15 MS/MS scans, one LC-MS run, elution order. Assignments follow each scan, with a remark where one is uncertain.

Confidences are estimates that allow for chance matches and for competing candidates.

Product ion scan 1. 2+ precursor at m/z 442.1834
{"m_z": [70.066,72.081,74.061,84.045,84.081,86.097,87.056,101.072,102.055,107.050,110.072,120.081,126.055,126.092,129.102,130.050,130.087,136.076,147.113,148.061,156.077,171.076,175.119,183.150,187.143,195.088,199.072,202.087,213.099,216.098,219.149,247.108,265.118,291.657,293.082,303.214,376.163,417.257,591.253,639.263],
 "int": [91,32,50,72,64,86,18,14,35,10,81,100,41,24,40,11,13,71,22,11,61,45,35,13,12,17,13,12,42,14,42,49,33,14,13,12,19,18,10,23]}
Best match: EYTNYGH
P(correct): 75%
Peak identities:
110.07 → imm H
84.05 → imm E-H2O
136.08 → imm Y
156.08 → y1
74.06 → imm T
213.10 → y2
102.06 → a1
265.12 → a2
376.16 → y3
87.06 → imm N
195.09 → y2-H2O
591.25 → y5

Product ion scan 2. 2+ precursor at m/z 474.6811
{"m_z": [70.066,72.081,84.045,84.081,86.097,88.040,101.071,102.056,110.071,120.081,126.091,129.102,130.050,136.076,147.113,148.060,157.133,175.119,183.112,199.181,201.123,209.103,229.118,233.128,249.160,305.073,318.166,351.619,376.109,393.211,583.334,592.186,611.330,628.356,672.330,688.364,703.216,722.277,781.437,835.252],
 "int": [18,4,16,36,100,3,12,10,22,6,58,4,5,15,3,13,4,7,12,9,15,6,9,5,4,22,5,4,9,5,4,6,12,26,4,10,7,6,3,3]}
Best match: LDQSEAHC[+45.9877]
P(correct): 70%
Peak identities:
86.10 → imm L/I
110.07 → imm H
305.07 → y2
84.05 → imm E-H2O
201.12 → a2
101.07 → imm Q
102.06 → imm E
229.12 → b2
376.11 → y3
703.22 → y6-NH3
592.19 → y5
351.62 → y6-H2O^2
88.04 → imm D

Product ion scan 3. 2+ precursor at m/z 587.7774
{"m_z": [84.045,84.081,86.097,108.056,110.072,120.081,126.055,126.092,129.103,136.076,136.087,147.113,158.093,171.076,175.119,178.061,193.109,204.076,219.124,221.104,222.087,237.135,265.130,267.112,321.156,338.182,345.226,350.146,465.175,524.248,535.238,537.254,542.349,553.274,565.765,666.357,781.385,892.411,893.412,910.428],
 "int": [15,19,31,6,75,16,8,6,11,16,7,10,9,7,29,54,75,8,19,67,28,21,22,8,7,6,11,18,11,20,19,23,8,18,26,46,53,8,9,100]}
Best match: (+26.02)-THEDLTNYR
P(correct): 80%
Peak identities:
910.43 → y7
110.07 → imm H
781.39 → y6
666.36 → y5
86.10 → imm L/I
175.12 → y1
265.13 → b2
237.14 → a2
524.25 → y8^2
553.27 → y4
136.08 → imm Y
84.05 → imm E-H2O
893.41 → y7-H2O isotope
158.09 → y1-NH3
892.41 → y7-H2O
321.16 → y2-NH3
338.18 → y2

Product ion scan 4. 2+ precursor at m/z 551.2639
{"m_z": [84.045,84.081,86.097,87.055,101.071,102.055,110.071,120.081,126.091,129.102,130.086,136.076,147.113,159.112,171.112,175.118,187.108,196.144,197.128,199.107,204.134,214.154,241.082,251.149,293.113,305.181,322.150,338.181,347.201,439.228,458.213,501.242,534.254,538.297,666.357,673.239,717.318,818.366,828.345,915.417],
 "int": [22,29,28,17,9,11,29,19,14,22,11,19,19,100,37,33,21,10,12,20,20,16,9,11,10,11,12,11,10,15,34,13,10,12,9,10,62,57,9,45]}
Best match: SVPTSEYYR
P(correct): 99%
Peak identities:
159.11 → a2
717.32 → y5
818.37 → y6
915.42 → y7
171.11 → int(PT-CO)
458.21 → y7^2
175.12 → y1
84.05 → imm E-H2O
187.11 → b2
199.11 → int(PT)
136.08 → imm Y
501.24 → y3
197.13 → int(VP)
338.18 → y2
102.06 → imm E
293.11 → int(EY)

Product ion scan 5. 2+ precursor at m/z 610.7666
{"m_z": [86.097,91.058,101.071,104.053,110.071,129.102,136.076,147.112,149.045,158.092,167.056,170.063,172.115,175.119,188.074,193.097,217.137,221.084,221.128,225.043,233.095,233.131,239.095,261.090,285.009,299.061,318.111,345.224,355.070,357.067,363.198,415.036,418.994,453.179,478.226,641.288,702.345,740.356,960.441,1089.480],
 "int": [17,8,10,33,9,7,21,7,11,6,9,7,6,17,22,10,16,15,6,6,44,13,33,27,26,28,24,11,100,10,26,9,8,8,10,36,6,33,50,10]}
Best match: MEGYVYDTSR
P(correct): 99%
Peak identities:
960.44 → y8
233.10 → a2
641.29 → y5
104.05 → imm M
740.36 → y6
261.09 → b2
363.20 → y3
318.11 → b3
136.08 → imm Y
175.12 → y1
1089.48 → y9
478.23 → y4
158.09 → y1-NH3

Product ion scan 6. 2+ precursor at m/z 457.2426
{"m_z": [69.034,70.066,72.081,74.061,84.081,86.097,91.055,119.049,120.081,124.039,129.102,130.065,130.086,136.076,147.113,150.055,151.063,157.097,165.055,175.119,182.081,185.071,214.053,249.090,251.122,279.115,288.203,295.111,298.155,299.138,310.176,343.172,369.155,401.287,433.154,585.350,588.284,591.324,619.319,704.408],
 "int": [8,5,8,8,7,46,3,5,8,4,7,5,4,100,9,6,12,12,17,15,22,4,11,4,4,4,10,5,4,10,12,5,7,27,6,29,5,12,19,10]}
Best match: none found

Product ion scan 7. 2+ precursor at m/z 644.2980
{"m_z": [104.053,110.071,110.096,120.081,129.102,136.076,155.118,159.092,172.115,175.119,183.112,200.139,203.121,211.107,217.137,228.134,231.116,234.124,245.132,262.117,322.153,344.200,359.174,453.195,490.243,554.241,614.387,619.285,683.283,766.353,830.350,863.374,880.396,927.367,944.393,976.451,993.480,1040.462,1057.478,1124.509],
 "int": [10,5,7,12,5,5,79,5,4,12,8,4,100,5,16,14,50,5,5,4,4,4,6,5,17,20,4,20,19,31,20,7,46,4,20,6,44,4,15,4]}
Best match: VMLNFETMM(+15.99)R
P(correct): 90%
Lower-ranked matches: VMLNFETM(+15.99)MR [5%]
Peak identities, assuming the first:
203.12 → a2
231.12 → b2
880.40 → y7-CH4SO
993.48 → y8-CH4SO
766.35 → y6-CH4SO
619.29 → y5-CH4SO
944.39 → y7
830.35 → y6
554.24 → y4
683.28 → y5
490.24 → y4-CH4SO
217.14 → int(ML-CO)
1057.48 → y8
228.13 → int(LN)
175.12 → y1
120.08 → imm F
104.05 → imm M
359.17 → int(MLN)
234.12 → int(NF-CO)
453.20 → y3
245.13 → int(ML)
344.20 → b3
927.37 → y7-NH3
200.14 → int(LN-CO)
322.15 → y2
262.12 → int(NF)

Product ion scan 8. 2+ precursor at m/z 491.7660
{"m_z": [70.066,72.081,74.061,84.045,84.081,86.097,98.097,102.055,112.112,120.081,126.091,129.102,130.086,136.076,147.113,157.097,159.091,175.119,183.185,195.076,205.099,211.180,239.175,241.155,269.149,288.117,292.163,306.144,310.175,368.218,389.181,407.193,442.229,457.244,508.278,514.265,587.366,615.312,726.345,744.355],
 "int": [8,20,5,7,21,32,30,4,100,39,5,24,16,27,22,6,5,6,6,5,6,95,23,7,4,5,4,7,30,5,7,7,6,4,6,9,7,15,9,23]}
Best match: (+26.02)-VLETGFYK
P(correct): 85%
Peak identities:
211.18 → a2
120.08 → imm F
86.10 → imm L/I
310.18 → y2
98.10 → a1
136.08 → imm Y
129.10 → y1-H2O
239.18 → b2
744.36 → y6
147.11 → y1
84.08 → imm K-NH3
72.08 → imm V
130.09 → y1-NH3
615.31 → y5
514.27 → y4
726.35 → y6-H2O
306.14 → int(TGF)
84.05 → imm E-H2O
508.28 → b5-H2O
288.12 → int(ETG)
74.06 → imm T
368.22 → b3
126.09 → b1
457.24 → y3
292.16 → y2-H2O
102.06 → imm E

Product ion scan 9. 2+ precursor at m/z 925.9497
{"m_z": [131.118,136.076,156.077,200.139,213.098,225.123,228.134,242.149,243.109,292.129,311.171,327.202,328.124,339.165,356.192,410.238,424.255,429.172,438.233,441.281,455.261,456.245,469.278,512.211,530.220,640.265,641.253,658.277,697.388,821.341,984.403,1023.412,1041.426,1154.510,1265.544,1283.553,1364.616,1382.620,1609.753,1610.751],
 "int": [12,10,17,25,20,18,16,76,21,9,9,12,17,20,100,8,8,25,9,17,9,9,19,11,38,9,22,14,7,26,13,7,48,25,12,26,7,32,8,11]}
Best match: IQNIVELGYYQTTDGH
P(correct): 99%
Peak identities:
356.19 → b3
242.15 → b2
1041.43 → y9
530.22 → y5
1382.62 → y12
821.34 → y7
1283.55 → y11
429.17 → y4
1154.51 → y10
200.14 → int(NI-CO)
641.25 → y6-NH3
243.11 → int(QN)
339.17 → b3-NH3
213.10 → y2
469.28 → b4
225.12 → b2-NH3
156.08 → y1
328.12 → y3
441.28 → a4
228.13 → int(NI)
658.28 → y6
984.40 → y8
327.20 → int(NIV)
1265.54 → y11-H2O
1610.75 → y14 isotope
512.21 → y5-H2O
136.08 → imm Y
292.13 → int(YQ)
455.26 → int(QNIV)
640.27 → y6-H2O
456.25 → int(NIVE)
1609.75 → y14
1364.62 → y12-H2O
1023.41 → y9-H2O
697.39 → b6

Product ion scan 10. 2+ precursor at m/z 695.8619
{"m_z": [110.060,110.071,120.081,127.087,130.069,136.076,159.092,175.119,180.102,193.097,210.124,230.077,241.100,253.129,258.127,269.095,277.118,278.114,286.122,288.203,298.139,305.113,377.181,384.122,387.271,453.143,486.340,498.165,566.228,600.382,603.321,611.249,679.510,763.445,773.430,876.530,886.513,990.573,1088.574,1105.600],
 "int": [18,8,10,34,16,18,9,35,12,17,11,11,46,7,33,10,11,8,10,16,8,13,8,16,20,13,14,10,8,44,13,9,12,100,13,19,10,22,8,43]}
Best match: (+26.02)-QMDNIYNVVIR
P(correct): 25%
Peak identities:
763.45 → y6
600.38 → y5
1105.60 → y9
175.12 → y1
127.09 → a1
258.13 → a2
990.57 → y8
387.27 → y3
876.53 → y7
136.08 → imm Y
288.20 → y2
384.12 → b3-NH3
486.34 → y4
230.08 → int(DN)
269.10 → b2-NH3
286.12 → b2
498.17 → b4-NH3
611.25 → b5-NH3
278.11 → int(YN)
377.18 → int(YNV)
1088.57 → y9-NH3

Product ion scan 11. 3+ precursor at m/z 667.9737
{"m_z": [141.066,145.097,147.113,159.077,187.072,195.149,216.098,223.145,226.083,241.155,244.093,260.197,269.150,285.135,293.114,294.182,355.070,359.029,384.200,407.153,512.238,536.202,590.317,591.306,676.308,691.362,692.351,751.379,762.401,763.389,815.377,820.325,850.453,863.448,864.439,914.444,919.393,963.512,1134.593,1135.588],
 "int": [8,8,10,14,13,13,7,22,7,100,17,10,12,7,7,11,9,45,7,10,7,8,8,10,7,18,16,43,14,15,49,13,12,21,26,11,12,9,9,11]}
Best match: (+26.02)-EINEYEFHVPNM(+15.99)YFK
P(correct): 40%
Peak identities:
241.16 → a2
815.38 → y6
751.38 → y6-CH4SO
269.15 → b2
850.45 → y7-CH4SO
919.39 → b14-H2O^2
914.44 → y7
294.18 → y2
147.11 → y1
536.20 → int(NEYE)
512.24 → b4

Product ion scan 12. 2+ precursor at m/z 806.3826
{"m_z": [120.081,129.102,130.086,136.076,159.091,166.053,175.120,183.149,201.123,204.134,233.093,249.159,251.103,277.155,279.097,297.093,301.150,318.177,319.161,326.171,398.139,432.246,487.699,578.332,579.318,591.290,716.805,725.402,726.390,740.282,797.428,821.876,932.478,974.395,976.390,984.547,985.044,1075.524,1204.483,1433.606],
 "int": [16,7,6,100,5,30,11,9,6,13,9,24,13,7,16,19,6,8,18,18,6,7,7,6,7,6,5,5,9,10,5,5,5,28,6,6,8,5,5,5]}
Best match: YLNM(+15.99)DYAFFLNGK
P(correct): 75%
Peak identities:
136.08 → imm Y
249.16 → a2
120.08 → imm F
204.13 → y2
318.18 → y3
129.10 → y1-H2O
277.16 → b2
130.09 → y1-NH3
301.15 → y3-NH3
578.33 → y5
725.40 → y6

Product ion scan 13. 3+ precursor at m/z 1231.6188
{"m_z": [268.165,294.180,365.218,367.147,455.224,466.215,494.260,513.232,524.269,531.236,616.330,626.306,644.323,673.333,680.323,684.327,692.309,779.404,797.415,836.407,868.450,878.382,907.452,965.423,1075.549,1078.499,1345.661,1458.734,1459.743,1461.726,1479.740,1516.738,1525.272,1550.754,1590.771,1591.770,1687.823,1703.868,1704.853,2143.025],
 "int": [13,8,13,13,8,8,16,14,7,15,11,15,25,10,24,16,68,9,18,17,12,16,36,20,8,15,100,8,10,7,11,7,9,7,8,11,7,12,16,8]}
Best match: DSGLTGLPPVAEADGVAPAGTQTQIPGLLSWPEVC[+45.9877]AK with an M+1 precursor
P(correct): 90%
Peak identities:
1345.66 → y12
692.31 → y6
644.32 → b7
965.42 → y8
494.26 → int(PPVAE)
878.38 → y7
1078.50 → y9
531.24 → b6
626.31 → b7-H2O
513.23 → b6-H2O
268.17 → int(GLP)
365.22 → int(GLPP)
367.15 → y3
616.33 → a7
1479.74 → b16
1459.74 → y13 isotope
673.33 → y12^2
1458.73 → y13
294.18 → int(PPV)
466.22 → y4
455.22 → int(PAGTQ)
1550.75 → b17
1461.73 → b16-H2O
1687.82 → y15

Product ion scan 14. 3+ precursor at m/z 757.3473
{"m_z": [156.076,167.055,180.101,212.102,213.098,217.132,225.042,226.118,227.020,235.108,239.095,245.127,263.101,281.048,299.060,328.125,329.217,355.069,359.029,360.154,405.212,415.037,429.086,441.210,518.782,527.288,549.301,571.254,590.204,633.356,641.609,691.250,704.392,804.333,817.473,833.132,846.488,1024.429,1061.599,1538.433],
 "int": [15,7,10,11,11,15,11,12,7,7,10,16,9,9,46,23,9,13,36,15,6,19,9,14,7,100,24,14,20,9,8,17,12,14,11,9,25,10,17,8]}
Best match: VSGLFPNPFDATGYLTC[+45.9877]IDGH
P(correct): 90%
Peak identities:
328.13 → y3
590.20 → y5
691.25 → y6
156.08 → y1
360.15 → int(PFD)
804.33 → y7
441.21 → y4
226.12 → b3-H2O
212.10 → y4-H2O^2
213.10 → y2
1024.43 → y9
405.21 → int(SGLF)

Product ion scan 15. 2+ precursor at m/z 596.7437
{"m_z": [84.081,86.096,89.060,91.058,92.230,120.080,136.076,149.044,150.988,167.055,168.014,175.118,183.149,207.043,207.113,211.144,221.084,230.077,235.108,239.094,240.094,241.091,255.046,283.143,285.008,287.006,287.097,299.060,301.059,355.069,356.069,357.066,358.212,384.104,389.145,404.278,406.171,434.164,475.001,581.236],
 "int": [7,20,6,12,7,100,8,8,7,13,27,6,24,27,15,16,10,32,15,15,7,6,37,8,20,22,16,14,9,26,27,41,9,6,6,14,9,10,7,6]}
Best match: NDGFFPIFSC[+45.9877]
P(correct): 90%
Peak identities:
120.08 → imm F
255.05 → y2
230.08 → b2
168.01 → y1
86.10 → imm L/I
287.10 → b3
434.16 → b4
406.17 → a4
358.21 → int(FPI)
384.10 → y3-H2O
581.24 → b5

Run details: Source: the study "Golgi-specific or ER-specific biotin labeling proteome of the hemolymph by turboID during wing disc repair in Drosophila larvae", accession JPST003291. The sample under study is from Drosophila melanogaster. The study asks which fat body-derived humoral proteins, secreted through the Golgi, support wing imaginal disc repair in Drosophila larvae. Golgi-targeted (Mgat2-V5-TurboID), ER-targeted (BirA*G3-ER) or cytosolic (V5-TurboID) biotin ligases were expressed in the fat body. Biotinylated hemolymph proteins were profiled at 0 h and 6 h after genetic wing disc ablation, or without ablation, in three biological replicates. Conditions of this sample: material: larval hemolymph; genotype: fat body Mgat2-V5-TurboID (Golgi-targeted); treatment: wing disc ablation. Proteins were proteolysed with trypsin. The measurements used Q Exactive as the mass spectrometer and HCD for fragmentation.